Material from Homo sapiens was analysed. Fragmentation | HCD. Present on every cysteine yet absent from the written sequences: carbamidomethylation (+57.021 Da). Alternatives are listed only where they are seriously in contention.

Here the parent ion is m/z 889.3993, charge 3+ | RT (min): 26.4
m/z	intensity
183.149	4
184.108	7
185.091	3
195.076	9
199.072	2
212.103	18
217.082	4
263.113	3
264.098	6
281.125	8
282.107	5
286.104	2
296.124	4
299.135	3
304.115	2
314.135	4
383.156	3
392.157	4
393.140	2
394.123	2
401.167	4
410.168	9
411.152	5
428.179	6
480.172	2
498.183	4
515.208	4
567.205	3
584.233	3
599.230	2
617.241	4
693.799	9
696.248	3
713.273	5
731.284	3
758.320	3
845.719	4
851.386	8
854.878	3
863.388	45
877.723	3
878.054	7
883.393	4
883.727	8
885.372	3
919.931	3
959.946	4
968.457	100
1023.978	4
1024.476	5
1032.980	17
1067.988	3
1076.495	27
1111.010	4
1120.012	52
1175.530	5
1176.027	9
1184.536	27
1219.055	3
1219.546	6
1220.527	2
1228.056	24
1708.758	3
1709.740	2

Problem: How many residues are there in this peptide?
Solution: It has 23 residues.

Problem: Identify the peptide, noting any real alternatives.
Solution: NPSESSEPIPLESREEYMNGMNR - confident

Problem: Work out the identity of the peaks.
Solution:
184.108: a2
185.091: PS internal
195.076: b2-NH3
199.072: SE-H2O internal
212.103: b2
217.082: SE internal
281.125: b3-H2O
282.107: b3-NH3
286.104: SES-H2O internal
296.124: PSE-H2O internal
299.135: b3
304.115: SES internal
314.135: PSE internal
401.167: PSES internal
410.168: b4-H2O
411.152: b4-NH3
428.179: b4
498.183: b5-NH3
515.208: b5
584.233: b6-H2O
617.241: PSESSE internal
693.799: y11²⁺
713.273: b7-H2O
731.284: b7
758.320: y12²⁺
851.386: y22³⁺
854.878: y14-NH3²⁺
863.388: y14²⁺
883.393: precursor-H2O³⁺
883.727: precursor-NH3³⁺
885.372: y7
919.931: y15²⁺
959.946: y16-NH3²⁺
968.457: y16²⁺
1023.978: y17-H2O²⁺
1024.476: y17-H2O²⁺ 13C
1032.980: y17²⁺
1067.988: y18-NH3²⁺
1076.495: y18²⁺
1111.010: y19-H2O²⁺
1120.012: y19²⁺
1175.530: y20-H2O²⁺
1176.027: y20-NH3²⁺
1184.536: y20²⁺
1228.056: y21²⁺
1708.758: y14-NH3